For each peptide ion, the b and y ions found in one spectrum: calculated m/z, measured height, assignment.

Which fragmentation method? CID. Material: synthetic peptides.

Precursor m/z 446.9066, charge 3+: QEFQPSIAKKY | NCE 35
155.592: 1 y2(2+)
182.081: 2 y1
219.639: 1 y3(2+)
255.158: 1 y4(2+)
258.108: 1 b2
310.176: 1 y2
311.700: 1 y5(2+)
403.742: 100 y7(2+)
405.177: 4 b3
438.271: 2 y3
467.771: 5 y8(2+)
509.308: 2 y4
515.272: 1 b9(2+)
533.235: 1 b4
541.306: 10 y9(2+)
579.319: 3 b10(2+)
605.827: 1 y10(2+)
622.392: 2 y5
630.288: 1 b5
709.424: 1 y6
717.320: 1 b6
806.477: 1 y7
830.404: 1 b7

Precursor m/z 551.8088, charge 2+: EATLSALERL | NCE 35
201.087: 5 b2
288.203: 26 y2
302.135: 7 b3
344.703: 1 y6(2+)
401.245: 4 y7(2+)
415.219: 8 b4
417.246: 46 y3
451.769: 9 y8(2+)
486.261: 89 b9(2+)
502.251: 7 b5
530.330: 61 y4
573.288: 6 b6
601.367: 60 y5
686.372: 8 b7
688.399: 100 y6
801.483: 16 y7
815.415: 5 b8
902.531: 21 y8
971.516: 4 b9
973.568: 1 y9

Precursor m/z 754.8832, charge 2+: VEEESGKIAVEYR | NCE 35
229.118: 7 b2
338.182: 89 y2
358.161: 8 b3
375.711: 1 y6(2+)
380.180: 1 b7(2+)
436.722: 1 b8(2+)
467.225: 34 y3
468.269: 7 y8(2+)
472.240: 1 b9(2+)
487.203: 7 b4
511.785: 16 y9(2+)
566.293: 29 y4
574.235: 5 b5
576.306: 22 y10(2+)
586.296: 2 b11(2+)
637.330: 97 y5
640.828: 100 y11(2+)
705.349: 34 y12(2+)
750.414: 20 y6
759.352: 5 b7
872.436: 33 b8
878.509: 20 y7
935.531: 51 y8
943.473: 17 b9
1022.563: 60 y9
1042.542: 14 b10
1151.605: 15 y10
1171.584: 38 b11
1280.648: 16 y11
1334.647: 4 b12
1409.691: 1 y12

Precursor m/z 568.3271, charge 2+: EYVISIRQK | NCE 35
275.171: 12 y2
293.113: 31 b2
316.198: 3 y5(2+)
372.740: 15 y6(2+)
392.182: 27 b3
422.274: 37 y7(2+)
431.245: 21 b7(2+)
431.272: 21 y3
495.274: 2 b8(2+)
503.806: 22 y8(2+)
505.266: 5 b4
544.357: 21 y4
592.298: 2 b5
631.389: 100 y5
705.382: 1 b6
744.473: 80 y6
843.541: 31 y7
861.483: 7 b7
989.541: 10 b8
1006.604: 1 y8

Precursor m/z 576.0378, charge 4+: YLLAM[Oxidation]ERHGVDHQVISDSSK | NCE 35
218.606: 1 y4(2+)
234.145: 1 y2
262.122: 1 y5(2+)
277.155: 29 b2
318.664: 3 y6(2+)
321.177: 14 y3
334.173: 1 y9(3+)
344.176: 1 b8(3+)
363.183: 1 b9(3+)
368.198: 1 y7(2+)
390.239: 4 b3
396.206: 1 b10(3+)
405.539: 1 y11(3+)
424.546: 3 y12(3+)
432.227: 3 y8(2+)
434.548: 2 b11(3+)
436.204: 2 y4
461.276: 4 b4
470.232: 3 y13(3+)
480.235: 2 b12(3+)
500.757: 10 y9(2+)
515.761: 5 b8(2+)
522.921: 100 b13(3+)
523.236: 100 y5
544.271: 5 b9(2+)
555.944: 23 b14(3+)
558.270: 21 y10(2+)
565.280: 7 y15(3+)
593.638: 7 b15(3+)
593.805: 7 b10(2+)
607.804: 3 y11(2+)
608.311: 3 b5
614.292: 7 y16(3+)
622.649: 2 b16(3+)
636.315: 42 y12(2+)
636.320: 42 y6
637.971: 36 y17(3+)
651.319: 8 b11(2+)
660.991: 8 b17(3+)
690.002: 2 b18(3+)
704.844: 5 y13(2+)
713.360: 17 y19(3+)
719.848: 44 b12(2+)
735.388: 20 y7
737.354: 5 b6
782.895: 1 y14(2+)
783.878: 11 b13(2+)
833.412: 6 b14(2+)
847.416: 1 y15(2+)
863.447: 2 y8
889.954: 1 b15(2+)
893.455: 1 b7
920.934: 1 y16(2+)
933.470: 1 b16(2+)
956.453: 1 y17(2+)
1000.506: 2 y9
1030.514: 1 b8
1069.537: 1 y19(2+)
1115.533: 1 y10
1186.604: 1 b10
1214.601: 1 y11
1301.631: 1 b11

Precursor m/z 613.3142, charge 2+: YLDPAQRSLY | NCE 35
182.081: 2 y1
277.155: 17 b2
295.165: 2 y2
369.201: 1 y6(2+)
382.197: 1 y3
392.182: 35 b3
417.727: 12 y7(2+)
422.719: 2 b7(2+)
466.235: 12 b8(2+)
475.241: 19 y8(2+)
489.234: 1 b4
522.777: 100 b9(2+)
531.783: 4 y9(2+)
538.298: 8 y4
560.271: 3 b5
666.357: 4 y5
688.330: 4 b6
737.394: 3 y6
834.447: 68 y7
844.431: 4 b7
931.463: 10 b8
949.474: 50 y8
1044.547: 14 b9
1062.558: 1 y9

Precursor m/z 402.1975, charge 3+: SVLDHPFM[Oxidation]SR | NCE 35
175.119: 1 y1
187.108: 9 b2
205.097: 1 y3(2+)
262.151: 1 y2
276.642: 1 b5(2+)
300.192: 1 b3
325.169: 1 b6(2+)
327.157: 1 y5(2+)
395.687: 2 y6(2+)
409.186: 1 y3
415.219: 1 b4
453.200: 4 y7(2+)
472.221: 1 b8(2+)
509.742: 100 y8(2+)
552.278: 1 b5
559.277: 1 y9(2+)
649.330: 1 b6
653.308: 1 y5
790.366: 1 y6

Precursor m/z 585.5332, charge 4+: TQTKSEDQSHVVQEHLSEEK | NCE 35
203.103: 1 y3(2+)
230.114: 19 b2
230.132: 19 b4(2+)
248.129: 1 y6(3+)
276.155: 30 y2
291.143: 1 y7(3+)
303.161: 1 y5(2+)
331.161: 4 b3
338.169: 2 b6(2+)
371.690: 10 y6(2+)
381.507: 1 b10(3+)
405.198: 1 y3
436.211: 2 y7(2+)
445.561: 11 y11(3+)
447.553: 3 b12(3+)
459.256: 3 b4
474.572: 5 y12(3+)
490.239: 2 b13(3+)
492.230: 21 y4
500.241: 4 y8(2+)
503.228: 3 b9(2+)
533.253: 2 b14(3+)
546.288: 3 b5
549.775: 14 y9(2+)
555.601: 21 y14(3+)
571.757: 6 b10(2+)
578.940: 10 b15(3+)
598.615: 2 y15(3+)
599.309: 12 y10(2+)
605.314: 20 y5
616.634: 14 b16(3+)
621.291: 15 b11(2+)
627.626: 19 y16(3+)
667.839: 18 y11(2+)
670.324: 33 y17(3+)
670.826: 33 b12(2+)
675.331: 5 b6
688.659: 100 b18(3+)
704.006: 1 y18(3+)
711.355: 13 y12(2+)
731.673: 42 b19(3+)
734.855: 6 b13(2+)
742.373: 10 y6
775.384: 6 y13(2+)
790.358: 24 b7
799.376: 21 b14(2+)
832.897: 6 y14(2+)
867.906: 17 b15(2+)
871.416: 6 y7
897.419: 2 y15(2+)
918.416: 11 b8
924.448: 5 b16(2+)
967.964: 1 b17(2+)
999.474: 4 y8
1004.982: 1 y17(2+)
1005.448: 3 b9
1098.543: 5 y9
1119.535: 1 y19(2+)
1142.507: 1 b10
1197.611: 2 y10
1241.576: 1 b11
1334.670: 1 y11
1340.644: 1 b12

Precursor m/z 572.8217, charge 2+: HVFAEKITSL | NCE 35
219.134: 4 y2
237.135: 50 b2
281.184: 1 y5(2+)
320.182: 4 y3
381.224: 1 y7(2+)
384.203: 5 b3
413.235: 2 b7(2+)
433.266: 2 y4
454.758: 10 y8(2+)
455.240: 10 b4
463.758: 9 b8(2+)
504.292: 1 y9(2+)
507.274: 14 b9(2+)
561.361: 4 y5
584.283: 7 b5
690.403: 8 y6
712.378: 6 b6
761.440: 14 y7
825.462: 8 b7
908.509: 100 y8
926.509: 4 b8
1007.577: 10 y9
1013.541: 1 b9